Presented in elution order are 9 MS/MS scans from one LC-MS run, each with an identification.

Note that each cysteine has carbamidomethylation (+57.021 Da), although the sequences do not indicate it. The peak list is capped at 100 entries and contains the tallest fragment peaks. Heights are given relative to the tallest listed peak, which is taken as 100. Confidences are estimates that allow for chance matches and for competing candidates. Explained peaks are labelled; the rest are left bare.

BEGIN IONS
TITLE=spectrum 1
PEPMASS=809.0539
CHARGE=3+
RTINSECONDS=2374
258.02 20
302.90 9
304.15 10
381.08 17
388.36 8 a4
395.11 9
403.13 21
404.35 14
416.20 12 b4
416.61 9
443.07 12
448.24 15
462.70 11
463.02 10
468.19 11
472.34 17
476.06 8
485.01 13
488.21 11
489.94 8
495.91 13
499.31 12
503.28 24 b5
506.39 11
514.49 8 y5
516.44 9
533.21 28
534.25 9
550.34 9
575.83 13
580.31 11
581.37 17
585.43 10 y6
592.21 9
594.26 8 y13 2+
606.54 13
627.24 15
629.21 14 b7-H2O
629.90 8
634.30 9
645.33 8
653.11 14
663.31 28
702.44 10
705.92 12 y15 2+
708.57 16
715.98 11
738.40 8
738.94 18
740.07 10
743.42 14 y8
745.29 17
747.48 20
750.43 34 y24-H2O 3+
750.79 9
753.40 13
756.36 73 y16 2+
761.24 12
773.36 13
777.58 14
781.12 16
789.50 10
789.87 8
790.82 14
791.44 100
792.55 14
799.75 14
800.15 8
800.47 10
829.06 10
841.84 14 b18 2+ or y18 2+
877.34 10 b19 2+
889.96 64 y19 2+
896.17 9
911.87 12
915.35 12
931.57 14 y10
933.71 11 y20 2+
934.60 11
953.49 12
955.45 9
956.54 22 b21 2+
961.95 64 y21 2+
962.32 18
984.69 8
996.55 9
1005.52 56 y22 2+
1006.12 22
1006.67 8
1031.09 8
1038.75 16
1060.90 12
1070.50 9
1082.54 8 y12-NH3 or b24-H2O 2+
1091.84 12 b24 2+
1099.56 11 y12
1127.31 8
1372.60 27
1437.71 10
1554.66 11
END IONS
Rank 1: GTQESGSPAVTSHSPATSASAGNVPK
Certainty: very high
Theoretical neutral mass: 2424.1517 Da
Bond coverage: 14 of 25
Order taken from the database: G1-E4, P8-V10, S12-H13, P15-A16, T17-S18, G22-V24, P25-K26

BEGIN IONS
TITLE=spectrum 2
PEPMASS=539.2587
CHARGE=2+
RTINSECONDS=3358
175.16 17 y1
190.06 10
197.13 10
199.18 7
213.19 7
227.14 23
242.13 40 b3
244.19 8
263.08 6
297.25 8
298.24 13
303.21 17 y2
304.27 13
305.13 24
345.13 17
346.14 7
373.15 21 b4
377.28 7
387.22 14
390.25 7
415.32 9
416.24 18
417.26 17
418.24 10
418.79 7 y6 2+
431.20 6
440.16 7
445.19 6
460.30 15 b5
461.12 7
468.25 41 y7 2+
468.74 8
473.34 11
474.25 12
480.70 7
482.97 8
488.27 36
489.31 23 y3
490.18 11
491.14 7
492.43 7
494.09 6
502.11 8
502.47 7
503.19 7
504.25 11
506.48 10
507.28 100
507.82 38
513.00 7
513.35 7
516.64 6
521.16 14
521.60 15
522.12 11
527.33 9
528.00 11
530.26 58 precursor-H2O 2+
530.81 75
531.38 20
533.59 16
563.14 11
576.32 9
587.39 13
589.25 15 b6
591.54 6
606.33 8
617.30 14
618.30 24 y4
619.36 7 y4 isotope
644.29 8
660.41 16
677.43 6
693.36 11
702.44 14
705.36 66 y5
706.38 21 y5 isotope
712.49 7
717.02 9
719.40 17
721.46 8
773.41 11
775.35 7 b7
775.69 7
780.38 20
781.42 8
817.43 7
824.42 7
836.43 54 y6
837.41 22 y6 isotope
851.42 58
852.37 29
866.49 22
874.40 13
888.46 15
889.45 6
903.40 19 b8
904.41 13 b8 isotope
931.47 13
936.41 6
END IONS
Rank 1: AAVMSEWQR
Certainty: very high
Theoretical neutral mass: 1076.5073 Da
Bond coverage: 7 of 8
Order taken from the database: none

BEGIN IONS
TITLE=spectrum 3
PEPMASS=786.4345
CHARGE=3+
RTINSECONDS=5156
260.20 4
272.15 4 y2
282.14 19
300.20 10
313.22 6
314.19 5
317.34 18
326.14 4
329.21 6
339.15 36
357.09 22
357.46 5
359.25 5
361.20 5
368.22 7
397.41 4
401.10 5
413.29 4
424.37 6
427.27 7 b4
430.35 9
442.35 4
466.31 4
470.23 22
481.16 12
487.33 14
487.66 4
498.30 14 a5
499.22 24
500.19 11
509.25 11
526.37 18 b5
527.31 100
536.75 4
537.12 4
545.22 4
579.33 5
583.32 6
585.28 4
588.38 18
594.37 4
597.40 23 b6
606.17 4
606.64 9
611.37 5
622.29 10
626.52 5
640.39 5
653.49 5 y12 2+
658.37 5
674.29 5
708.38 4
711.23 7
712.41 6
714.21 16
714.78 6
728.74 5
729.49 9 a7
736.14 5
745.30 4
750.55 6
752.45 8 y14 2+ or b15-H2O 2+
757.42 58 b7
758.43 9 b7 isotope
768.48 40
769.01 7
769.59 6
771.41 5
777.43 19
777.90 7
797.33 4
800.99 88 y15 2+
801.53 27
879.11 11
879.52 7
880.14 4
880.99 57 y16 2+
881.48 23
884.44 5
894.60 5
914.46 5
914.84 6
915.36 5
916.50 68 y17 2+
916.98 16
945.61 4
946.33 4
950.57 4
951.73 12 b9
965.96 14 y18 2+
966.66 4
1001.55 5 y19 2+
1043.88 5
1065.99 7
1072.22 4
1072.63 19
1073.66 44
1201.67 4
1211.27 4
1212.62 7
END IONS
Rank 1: LLEAVACPPTPLGTTTRPPIPR
Certainty: very high
Theoretical neutral mass: 2356.2937 Da
Bond coverage: 8 of 21
Order taken from the database: L1-E3, P11-I20, P21-R22

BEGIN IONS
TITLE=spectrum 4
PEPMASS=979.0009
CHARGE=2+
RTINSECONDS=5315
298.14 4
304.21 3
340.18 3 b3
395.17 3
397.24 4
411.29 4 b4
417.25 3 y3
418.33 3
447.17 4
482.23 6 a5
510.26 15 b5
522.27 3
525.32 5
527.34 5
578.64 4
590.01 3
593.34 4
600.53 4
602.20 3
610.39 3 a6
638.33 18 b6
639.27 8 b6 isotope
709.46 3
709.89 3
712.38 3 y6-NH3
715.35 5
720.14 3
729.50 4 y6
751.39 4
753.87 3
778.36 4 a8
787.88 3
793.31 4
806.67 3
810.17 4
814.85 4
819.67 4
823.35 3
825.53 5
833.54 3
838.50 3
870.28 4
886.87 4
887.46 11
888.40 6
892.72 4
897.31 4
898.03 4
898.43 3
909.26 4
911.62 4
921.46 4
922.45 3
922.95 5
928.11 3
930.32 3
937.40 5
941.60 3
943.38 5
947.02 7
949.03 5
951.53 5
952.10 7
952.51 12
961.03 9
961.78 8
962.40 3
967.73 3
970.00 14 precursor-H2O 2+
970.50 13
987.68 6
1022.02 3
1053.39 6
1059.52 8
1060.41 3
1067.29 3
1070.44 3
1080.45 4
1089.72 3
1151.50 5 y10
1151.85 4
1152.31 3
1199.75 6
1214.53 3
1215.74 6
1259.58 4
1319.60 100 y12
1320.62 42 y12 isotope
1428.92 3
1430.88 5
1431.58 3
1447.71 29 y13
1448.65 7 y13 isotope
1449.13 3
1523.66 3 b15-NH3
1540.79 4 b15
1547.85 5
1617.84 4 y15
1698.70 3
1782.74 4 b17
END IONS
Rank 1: LPEAVQPAGDSYQALELR
Certainty: very high
Theoretical neutral mass: 1955.9953 Da
Bond coverage: 8 of 17
Order taken from the database: L1-E3, P7-A8, G9-Y12, Q13-L15, E16-L17

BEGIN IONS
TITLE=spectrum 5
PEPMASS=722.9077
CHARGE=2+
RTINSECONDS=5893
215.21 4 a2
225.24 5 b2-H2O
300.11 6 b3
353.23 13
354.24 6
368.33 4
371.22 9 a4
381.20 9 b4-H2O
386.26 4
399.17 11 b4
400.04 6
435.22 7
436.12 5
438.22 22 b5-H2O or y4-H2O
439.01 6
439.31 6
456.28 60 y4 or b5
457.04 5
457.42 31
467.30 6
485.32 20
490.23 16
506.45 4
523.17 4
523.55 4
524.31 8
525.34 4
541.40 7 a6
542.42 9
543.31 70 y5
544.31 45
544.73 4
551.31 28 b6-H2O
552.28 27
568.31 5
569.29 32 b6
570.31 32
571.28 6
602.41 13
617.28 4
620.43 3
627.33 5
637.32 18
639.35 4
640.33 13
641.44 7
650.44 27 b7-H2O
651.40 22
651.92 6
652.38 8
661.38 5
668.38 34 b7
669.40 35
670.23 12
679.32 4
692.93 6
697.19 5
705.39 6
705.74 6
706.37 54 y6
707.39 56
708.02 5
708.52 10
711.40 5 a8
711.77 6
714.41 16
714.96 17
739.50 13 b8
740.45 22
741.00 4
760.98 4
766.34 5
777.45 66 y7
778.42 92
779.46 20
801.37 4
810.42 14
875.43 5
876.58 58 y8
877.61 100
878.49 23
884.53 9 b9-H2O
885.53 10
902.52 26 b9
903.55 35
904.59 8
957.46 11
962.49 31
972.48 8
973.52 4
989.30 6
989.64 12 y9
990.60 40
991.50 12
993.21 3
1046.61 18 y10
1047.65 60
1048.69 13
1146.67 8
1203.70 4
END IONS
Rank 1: ELGVGIVAYSPLAR
Certainty: very high
Theoretical neutral mass: 1443.8086 Da
Bond coverage: 7 of 13
Order taken from the database: E1-G3, S10-R14

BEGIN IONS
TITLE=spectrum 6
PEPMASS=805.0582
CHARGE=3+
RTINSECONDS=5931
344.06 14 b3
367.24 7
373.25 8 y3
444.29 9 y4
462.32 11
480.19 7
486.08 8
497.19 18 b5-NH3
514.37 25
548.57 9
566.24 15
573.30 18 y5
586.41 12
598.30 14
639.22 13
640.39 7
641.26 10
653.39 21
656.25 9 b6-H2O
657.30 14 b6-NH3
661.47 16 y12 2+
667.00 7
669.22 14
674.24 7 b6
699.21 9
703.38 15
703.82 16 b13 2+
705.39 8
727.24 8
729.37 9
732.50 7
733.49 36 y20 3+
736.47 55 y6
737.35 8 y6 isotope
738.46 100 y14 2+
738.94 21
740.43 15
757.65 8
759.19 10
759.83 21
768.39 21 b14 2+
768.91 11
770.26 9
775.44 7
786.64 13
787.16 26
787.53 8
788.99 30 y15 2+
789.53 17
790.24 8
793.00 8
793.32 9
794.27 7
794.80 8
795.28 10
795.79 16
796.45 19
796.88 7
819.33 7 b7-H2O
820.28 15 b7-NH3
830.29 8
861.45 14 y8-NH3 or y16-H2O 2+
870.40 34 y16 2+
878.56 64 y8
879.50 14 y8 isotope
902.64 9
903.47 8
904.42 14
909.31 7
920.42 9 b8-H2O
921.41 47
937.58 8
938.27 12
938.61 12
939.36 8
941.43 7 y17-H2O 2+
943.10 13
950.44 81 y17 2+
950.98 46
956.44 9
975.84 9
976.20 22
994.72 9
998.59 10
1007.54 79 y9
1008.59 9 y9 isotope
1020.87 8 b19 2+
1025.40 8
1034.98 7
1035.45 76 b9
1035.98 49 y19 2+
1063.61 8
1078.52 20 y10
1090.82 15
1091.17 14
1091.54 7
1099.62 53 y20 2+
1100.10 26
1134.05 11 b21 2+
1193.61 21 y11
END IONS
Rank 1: TNQGICYTPGKDAEAAYEALIK
Certainty: very high
Theoretical neutral mass: 2412.1631 Da
Bond coverage: 17 of 21
Order taken from the database: T1-N2, G4-I5

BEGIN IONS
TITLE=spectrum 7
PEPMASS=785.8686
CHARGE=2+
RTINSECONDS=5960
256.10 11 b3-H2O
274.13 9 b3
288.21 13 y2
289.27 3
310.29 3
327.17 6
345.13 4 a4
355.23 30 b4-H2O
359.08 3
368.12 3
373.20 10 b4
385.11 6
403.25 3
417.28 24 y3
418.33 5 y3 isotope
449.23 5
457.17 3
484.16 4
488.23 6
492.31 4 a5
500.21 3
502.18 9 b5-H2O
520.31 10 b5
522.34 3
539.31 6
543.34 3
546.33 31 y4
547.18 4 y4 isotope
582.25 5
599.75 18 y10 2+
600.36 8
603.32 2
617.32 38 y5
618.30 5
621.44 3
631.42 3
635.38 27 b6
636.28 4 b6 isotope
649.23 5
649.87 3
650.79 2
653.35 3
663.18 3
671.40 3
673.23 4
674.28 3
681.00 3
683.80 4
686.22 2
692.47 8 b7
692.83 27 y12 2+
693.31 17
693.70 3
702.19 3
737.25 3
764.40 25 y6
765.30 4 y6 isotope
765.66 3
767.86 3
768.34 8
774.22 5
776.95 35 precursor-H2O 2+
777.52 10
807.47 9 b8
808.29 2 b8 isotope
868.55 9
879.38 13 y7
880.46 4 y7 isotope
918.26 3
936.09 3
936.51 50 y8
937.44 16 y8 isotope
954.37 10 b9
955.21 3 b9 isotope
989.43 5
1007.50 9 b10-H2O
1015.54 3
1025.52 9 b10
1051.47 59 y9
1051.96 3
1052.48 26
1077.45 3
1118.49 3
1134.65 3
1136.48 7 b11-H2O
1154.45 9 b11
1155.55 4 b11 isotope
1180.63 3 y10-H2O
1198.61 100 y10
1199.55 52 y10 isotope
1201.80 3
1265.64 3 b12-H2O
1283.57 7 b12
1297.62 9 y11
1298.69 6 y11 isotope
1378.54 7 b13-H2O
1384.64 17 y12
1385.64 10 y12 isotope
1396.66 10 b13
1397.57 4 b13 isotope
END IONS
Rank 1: SVSVFDGDFAEEIR
Certainty: very high
Theoretical neutral mass: 1569.7311 Da
Bond coverage: 12 of 13
Order taken from the database: S1-V2

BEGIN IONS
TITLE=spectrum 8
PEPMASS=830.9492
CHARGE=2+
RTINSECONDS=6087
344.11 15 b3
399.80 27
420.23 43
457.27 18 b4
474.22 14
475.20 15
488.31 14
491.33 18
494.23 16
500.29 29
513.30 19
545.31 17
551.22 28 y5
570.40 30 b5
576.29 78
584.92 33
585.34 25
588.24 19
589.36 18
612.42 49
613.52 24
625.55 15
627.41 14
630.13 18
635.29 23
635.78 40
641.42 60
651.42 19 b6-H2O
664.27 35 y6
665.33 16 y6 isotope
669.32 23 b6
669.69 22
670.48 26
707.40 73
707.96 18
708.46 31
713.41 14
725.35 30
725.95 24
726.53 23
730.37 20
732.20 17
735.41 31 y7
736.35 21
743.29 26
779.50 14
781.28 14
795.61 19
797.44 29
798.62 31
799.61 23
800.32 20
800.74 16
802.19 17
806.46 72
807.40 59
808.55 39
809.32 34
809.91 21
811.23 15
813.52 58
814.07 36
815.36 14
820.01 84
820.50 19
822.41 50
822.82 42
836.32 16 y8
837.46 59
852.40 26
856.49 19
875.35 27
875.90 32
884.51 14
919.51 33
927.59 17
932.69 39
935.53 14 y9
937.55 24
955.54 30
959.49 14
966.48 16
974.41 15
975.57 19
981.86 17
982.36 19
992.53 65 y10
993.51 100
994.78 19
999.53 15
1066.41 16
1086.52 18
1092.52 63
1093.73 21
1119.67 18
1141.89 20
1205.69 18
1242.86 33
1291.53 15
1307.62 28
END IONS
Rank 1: LTELLVGVTALDDSSK
Certainty: very high
Theoretical neutral mass: 1659.8931 Da
Bond coverage: 9 of 15
Order taken from the database: L1-E3, D12-K16

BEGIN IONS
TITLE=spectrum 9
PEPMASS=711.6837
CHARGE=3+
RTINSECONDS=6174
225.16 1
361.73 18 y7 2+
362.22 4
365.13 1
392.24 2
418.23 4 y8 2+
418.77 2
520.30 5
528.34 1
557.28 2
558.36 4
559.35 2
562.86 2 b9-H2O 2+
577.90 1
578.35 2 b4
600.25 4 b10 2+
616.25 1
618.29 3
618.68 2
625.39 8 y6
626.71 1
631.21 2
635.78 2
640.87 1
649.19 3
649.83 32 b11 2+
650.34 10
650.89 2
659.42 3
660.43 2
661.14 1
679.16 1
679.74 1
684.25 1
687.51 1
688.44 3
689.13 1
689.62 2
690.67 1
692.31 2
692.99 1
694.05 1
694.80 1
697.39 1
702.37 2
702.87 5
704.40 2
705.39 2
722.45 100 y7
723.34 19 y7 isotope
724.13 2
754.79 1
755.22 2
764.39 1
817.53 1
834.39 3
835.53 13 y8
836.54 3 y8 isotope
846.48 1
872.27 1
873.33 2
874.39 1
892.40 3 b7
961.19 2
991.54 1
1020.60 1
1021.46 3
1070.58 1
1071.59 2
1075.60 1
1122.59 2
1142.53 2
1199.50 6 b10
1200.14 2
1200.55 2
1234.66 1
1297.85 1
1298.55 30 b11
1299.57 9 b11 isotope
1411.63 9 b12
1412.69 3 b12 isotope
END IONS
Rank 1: MPYWEGQSYGVIPPGINPK
Certainty: very high
Theoretical neutral mass: 2132.0401 Da
Bond coverage: 6 of 18
Order taken from the database: M1-W4, E5-Q7, S8-G10, P14-K19

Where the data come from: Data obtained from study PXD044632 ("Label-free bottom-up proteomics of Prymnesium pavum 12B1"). Sampled organism(s): Prymnesium parvum. The sample was digested using trypsin. Acquired on Orbitrap Fusion with CID. Expect fragment mass errors of up to 0.5 m/z.